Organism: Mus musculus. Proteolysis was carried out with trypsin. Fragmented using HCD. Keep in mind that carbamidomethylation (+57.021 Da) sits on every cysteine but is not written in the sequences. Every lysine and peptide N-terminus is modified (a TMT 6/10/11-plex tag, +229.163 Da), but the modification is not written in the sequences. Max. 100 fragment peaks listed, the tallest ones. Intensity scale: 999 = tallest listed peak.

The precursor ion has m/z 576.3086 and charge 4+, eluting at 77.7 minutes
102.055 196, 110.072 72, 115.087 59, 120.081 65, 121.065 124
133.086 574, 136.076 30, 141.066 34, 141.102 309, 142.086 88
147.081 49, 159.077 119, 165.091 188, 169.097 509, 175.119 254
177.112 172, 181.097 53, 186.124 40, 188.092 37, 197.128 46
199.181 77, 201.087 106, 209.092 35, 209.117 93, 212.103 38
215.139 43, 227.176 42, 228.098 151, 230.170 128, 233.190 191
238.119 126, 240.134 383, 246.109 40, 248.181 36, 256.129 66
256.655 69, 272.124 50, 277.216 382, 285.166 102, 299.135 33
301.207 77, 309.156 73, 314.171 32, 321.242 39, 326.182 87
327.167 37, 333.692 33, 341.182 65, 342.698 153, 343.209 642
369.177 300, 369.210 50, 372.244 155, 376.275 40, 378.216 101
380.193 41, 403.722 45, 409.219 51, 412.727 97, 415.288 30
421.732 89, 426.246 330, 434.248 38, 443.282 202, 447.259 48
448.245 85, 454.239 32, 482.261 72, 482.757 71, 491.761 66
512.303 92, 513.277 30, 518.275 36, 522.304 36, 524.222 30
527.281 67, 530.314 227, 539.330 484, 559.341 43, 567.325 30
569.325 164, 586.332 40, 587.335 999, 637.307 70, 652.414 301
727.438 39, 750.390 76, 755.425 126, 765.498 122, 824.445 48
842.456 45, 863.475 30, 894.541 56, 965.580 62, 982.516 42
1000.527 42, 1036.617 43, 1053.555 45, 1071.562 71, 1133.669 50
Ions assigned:
  175.119 y1 +R
  343.209 y3 +PA
  524.222 y4 +T[+79.9663]
  637.307 y5 +L
  750.390 y6 +L
  863.475 y7 +I
  301.207 b1 +A
  372.244 b2 +A
  443.282 b3 +A
  530.314 b4 +S
  587.335 b5 +G
  755.425 b7 +PA
  842.456 b8 +S
  1000.527 b10 +AS
  1071.562 b11 +A
  326.182 y3-NH3
  426.246 y4-H3PO4
  539.330 y5-H3PO4
  652.414 y6-H3PO4
  765.498 y7-H3PO4
  894.541 y8-H3PO4
  965.580 y9-H3PO4
  1036.617 y10-H3PO4
  1133.669 y11-H3PO4
  512.303 b4-H2O
  569.325 b5-H2O
  824.445 b8-H2O
  982.516 b10-H2O
  1053.555 b11-H2O
  415.288 a3
  559.341 a5
  141.066 int(AS-H2O)
  141.102 int(PA-CO)
  159.077 int(AS)
  169.097 int(PA)
  199.181 int(IL-CO)
  201.087 int(AE)
  227.176 int(IL)
  228.098 int(SAS-H2O)
  238.119 int(PAS-H2O)
  240.134 int(APA)
  246.109 int(SAS)
  256.129 int(PAS)
  272.124 int(AAE)
  314.171 int(AEI)
  327.167 int(PASA)
  369.177 int(PAAE)
  482.261 int(PAAEI)
  102.055 Imm-E
  230.170 tag ion
Shortlist:
- AAASGPASASAPAAEILLT[+79.9663]PAR [very high]
Modified residues: phosphorylation on T19
Elemental formula: C94[13C]4H166N26[15N]O34P
Share of listed intensity explained: 66%
Bond coverage: 15 of 21
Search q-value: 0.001
Protein match: Integral membrane protein 2C (Itm2c, Q91VK4)
Taxon: Mus musculus
Measured neutral mass: 2301.205 Da